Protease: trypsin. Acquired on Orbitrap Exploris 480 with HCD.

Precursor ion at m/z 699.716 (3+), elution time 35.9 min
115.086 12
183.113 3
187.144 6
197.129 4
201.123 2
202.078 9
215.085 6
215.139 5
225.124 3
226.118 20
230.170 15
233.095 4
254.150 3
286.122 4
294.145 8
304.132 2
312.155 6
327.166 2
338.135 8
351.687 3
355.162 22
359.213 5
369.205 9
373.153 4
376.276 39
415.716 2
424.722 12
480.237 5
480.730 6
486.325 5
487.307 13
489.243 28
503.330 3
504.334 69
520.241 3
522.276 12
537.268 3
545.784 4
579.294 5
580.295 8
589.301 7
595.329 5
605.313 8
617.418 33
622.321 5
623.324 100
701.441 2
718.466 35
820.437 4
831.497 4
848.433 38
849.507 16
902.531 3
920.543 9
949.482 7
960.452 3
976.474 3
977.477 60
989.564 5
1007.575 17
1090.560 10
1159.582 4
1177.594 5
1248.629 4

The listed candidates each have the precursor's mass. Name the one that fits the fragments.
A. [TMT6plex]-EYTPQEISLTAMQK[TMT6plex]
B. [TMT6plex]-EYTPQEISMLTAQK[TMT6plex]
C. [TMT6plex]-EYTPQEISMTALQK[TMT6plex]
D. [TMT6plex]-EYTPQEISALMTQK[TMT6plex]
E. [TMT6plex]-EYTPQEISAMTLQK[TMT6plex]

It's E: [TMT6plex]-EYTPQEISAMTLQK[TMT6plex]. How many b and y ions match? 11 for A, 11 for B, 12 for C, 13 for D and 15 for E.

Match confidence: 99%
Interpreted peaks: internal IS-H2O at 183.11; internal TL-CO at 187.14; internal TL-H2O at 197.13; internal IS at 201.12; internal MT-H2O at 215.09; internal TL at 215.14; internal PQ at 226.12; intact tag at 230.17; internal MT at 233.10; internal AMT-H2O at 286.12; internal AMT at 304.13; internal TPQ at 327.17; internal PQE at 355.16; b1 at 359.21; y1 at 376.28; y2-H2O at 486.33; y2-NH3 at 487.31; y2 at 504.33; b2 at 522.28; a3 at 595.33; b3-H2O at 605.31; y3 at 617.42; b3 at 623.32; y4-NH3 at 701.44; y4 at 718.47; a5 at 820.44; y5-H2O at 831.50; b5 at 848.43; y5 at 849.51; y6-H2O at 902.53; y6 at 920.54; a6 at 949.48; b6-NH3 at 960.45; b6 at 977.48; y7-H2O at 989.56; y7 at 1007.58; b7 at 1090.56; b8-H2O at 1159.58; b8 at 1177.59; b9 at 1248.63